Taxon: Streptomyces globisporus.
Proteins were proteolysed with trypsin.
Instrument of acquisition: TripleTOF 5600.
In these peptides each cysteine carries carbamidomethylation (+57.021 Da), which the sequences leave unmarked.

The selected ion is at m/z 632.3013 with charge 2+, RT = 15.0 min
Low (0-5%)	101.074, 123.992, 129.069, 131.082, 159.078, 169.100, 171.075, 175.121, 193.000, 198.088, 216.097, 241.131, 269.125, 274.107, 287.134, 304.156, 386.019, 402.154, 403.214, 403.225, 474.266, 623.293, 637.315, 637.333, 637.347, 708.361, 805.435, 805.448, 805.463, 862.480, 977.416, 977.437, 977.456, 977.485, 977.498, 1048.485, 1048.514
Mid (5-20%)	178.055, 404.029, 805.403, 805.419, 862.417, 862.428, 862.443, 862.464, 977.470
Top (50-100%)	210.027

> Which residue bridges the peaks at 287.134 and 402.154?
Measured gap 115.020 versus residue mass 115.027: a match to aspartate (D).

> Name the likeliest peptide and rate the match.
GASADGPAYAVER (very high)

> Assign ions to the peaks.
- 862.44: y(8)
- 805.42: y(7)
- 977.47: y(9)
- 198.09: b(3)-H2O
- 474.27: y(4)
- 269.13: b(4)-H2O
- 216.10: b(3)
- 175.12: y(1)
- 637.33: y(5)
- 403.23: y(3)
- 403.21: y(7)^2
- 623.29: p-H2O^2
- 1048.51: y(10)
- 402.15: b(5)
- 287.13: b(4)
- 304.16: y(2)
- 708.36: y(6)

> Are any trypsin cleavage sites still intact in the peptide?
No.

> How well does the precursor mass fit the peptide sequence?
The theoretical value, m/z 632.3018, yields a relative error of -0.9 ppm.

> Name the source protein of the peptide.
Haloacetate dehalogenase (Q8GMG5), residues 69 to 81.

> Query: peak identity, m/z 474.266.
m/z 474.266 is assigned as y(4), that is, the last 4 residues (AVER), charge 1+.